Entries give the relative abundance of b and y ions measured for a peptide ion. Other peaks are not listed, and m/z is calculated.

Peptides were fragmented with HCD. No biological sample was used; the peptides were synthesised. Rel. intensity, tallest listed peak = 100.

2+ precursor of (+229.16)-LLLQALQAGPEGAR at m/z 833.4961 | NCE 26
peak 343.254 100.0 b1
peak 456.338 96.0 b2
peak 569.422 83.0 b3
peak 303.178 76.0 y3
peak 697.481 52.0 b4
peak 586.294 50.0 y6
peak 1097.570 48.0 y11
peak 768.518 44.0 b5
peak 1210.654 42.0 y12
peak 657.331 40.0 y7
peak 881.602 40.0 b6
peak 969.511 40.0 y10
peak 785.390 38.0 y8
peak 1323.738 38.0 y13
peak 898.474 35.0 y9
peak 1009.661 35.0 b7
peak 1080.698 34.0 b8
peak 175.119 28.0 y1
peak 1363.815 22.0 b11
peak 529.273 18.0 y5
peak 1137.719 17.0 b9
peak 1491.873 8.0 b13
peak 246.156 3.0 y2

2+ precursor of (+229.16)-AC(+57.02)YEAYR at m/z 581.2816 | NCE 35
peak 175.119 100.0 y1
peak 753.344 83.0 b4
peak 824.381 68.0 b5
peak 409.219 59.0 y3
peak 461.238 32.0 b2
peak 624.301 28.0 b3
peak 301.207 25.0 b1
peak 987.444 20.0 b6
peak 861.356 19.0 y6
peak 701.325 9.0 y5
peak 338.182 6.0 y2
peak 538.262 6.0 y4

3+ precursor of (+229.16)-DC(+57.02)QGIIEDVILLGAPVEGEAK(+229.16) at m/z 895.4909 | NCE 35
peak 958.541 100.0 y7
peak 803.392 79.0 b5
peak 1160.546 60.0 b8
peak 1086.599 53.0 y9
peak 1259.614 37.0 b9
peak 916.476 26.0 b6
peak 633.377 24.0 y4
peak 762.419 22.0 y5
peak 376.276 20.0 y1
peak 447.313 20.0 y2
peak 1372.698 16.0 b10
peak 1029.578 14.0 y8
peak 690.308 13.0 b4
peak 479.774 10.0 y7²⁺
peak 1199.683 9.0 y10
peak 1045.519 8.0 b7
peak 1485.782 7.0 b11
peak 861.488 6.0 y6
peak 576.355 5.0 y3
peak 1312.767 5.0 y11
peak 633.286 4.0 b3
peak 515.293 2.0 y8²⁺
peak 1598.866 2.0 b12
peak 1655.888 2.0 b13
peak 1726.925 2.0 b14
peak 345.197 1.0 b1
peak 941.540 1.0 y16²⁺
peak 1425.851 1.0 y12

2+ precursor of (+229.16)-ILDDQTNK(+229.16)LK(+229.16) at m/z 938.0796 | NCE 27
peak 571.365 100.0 b3
peak 686.392 97.0 b4
peak 652.901 86.0 y7²⁺
peak 595.387 84.0 y6²⁺
peak 1304.794 53.0 y7
peak 1189.767 49.0 y6
peak 376.276 45.0 y1
peak 343.254 40.0 b1
peak 750.445 39.0 b9²⁺
peak 456.338 24.0 b2
peak 766.956 23.0 y9²⁺
peak 1419.821 22.0 y8
peak 1532.905 17.0 y9
peak 489.360 16.0 y2
peak 960.661 15.0 y4
peak 1499.883 14.0 b9
peak 693.903 11.0 b8²⁺
peak 710.414 9.0 y8²⁺
peak 814.451 8.0 b5
peak 846.618 8.0 y3
peak 1061.708 8.0 y5
peak 1386.799 8.0 b8

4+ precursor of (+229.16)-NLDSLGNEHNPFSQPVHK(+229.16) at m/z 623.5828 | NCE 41
peak 513.335 100.0 y2
peak 376.276 91.0 y1
peak 662.328 64.0 b10²⁺
peak 257.171 53.0 y2²⁺
peak 572.324 47.0 b3
peak 709.456 47.0 y4
peak 659.356 38.0 b4
peak 605.307 34.0 b9²⁺
peak 1072.547 23.0 b8
peak 829.462 19.0 b6
peak 355.232 18.0 y4²⁺
peak 943.505 18.0 b7
peak 772.440 15.0 b5
peak 612.403 13.0 y3
peak 344.213 12.0 b1
peak 457.297 11.0 b2
peak 584.837 9.0 y8²⁺
peak 710.855 9.0 b11²⁺
peak 924.546 7.0 y6
peak 306.705 6.0 y3²⁺
peak 784.389 6.0 b12²⁺
peak 462.777 4.0 y6²⁺
peak 536.311 3.0 y7²⁺
peak 1168.668 3.0 y8

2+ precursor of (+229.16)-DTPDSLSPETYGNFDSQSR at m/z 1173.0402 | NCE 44
peak 345.197 100.0 b1
peak 477.242 84.0 y4
peak 658.325 62.0 b4
peak 745.357 32.0 b5
peak 446.245 31.0 b2
peak 175.119 27.0 y1
peak 945.473 11.0 b7
peak 858.441 10.0 b6
peak 1400.608 10.0 y12
peak 910.401 8.0 y8
peak 1073.465 7.0 y9
peak 262.151 6.0 y2
peak 1174.512 6.0 y10
peak 390.210 4.0 y3
peak 739.337 4.0 y6
peak 592.269 3.0 y5
peak 853.380 3.0 y7
peak 1487.640 3.0 y13
peak 543.298 2.0 b3
peak 1687.756 2.0 y15

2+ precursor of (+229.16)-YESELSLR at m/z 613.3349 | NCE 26
peak 175.119 100.0 y1
peak 738.351 93.0 b4
peak 488.319 76.0 y4
peak 938.467 62.0 b6
peak 1051.551 42.0 b7
peak 851.435 33.0 b5
peak 522.276 32.0 b2
peak 704.394 31.0 y6
peak 833.436 26.0 y7
peak 393.234 24.0 b1
peak 288.203 7.0 y2
peak 609.308 7.0 b3

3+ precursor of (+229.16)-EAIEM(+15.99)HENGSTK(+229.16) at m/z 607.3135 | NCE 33
peak 735.420 100.0 y5
peak 621.377 69.0 y4
peak 672.377 66.0 b4
peak 819.412 57.0 b5
peak 543.260 56.0 b7²⁺
peak 864.462 50.0 y6
peak 478.739 37.0 b6²⁺
peak 501.264 34.0 y7²⁺
peak 564.355 27.0 y3
peak 477.323 26.0 y2
peak 376.276 22.0 y1
peak 600.282 19.0 b8²⁺
peak 432.735 16.0 y6²⁺
peak 430.250 15.0 b2
peak 628.793 14.0 b9²⁺
peak 359.213 8.0 b1
peak 574.782 7.0 y8²⁺

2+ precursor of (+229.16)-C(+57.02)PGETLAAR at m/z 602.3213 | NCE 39
peak 390.201 100.0 b1
peak 175.119 86.0 y1
peak 814.442 71.0 y8
peak 774.365 30.0 b5
peak 531.325 23.0 y5
peak 673.318 21.0 b4
peak 887.449 13.0 b6
peak 958.487 13.0 b7
peak 1029.524 8.0 b8
peak 317.193 7.0 y3
peak 246.156 6.0 y2
peak 544.275 6.0 b3
peak 430.277 5.0 y4
peak 717.389 5.0 y7
peak 407.725 2.0 y8²⁺
peak 660.367 2.0 y6
peak 487.254 1.0 b2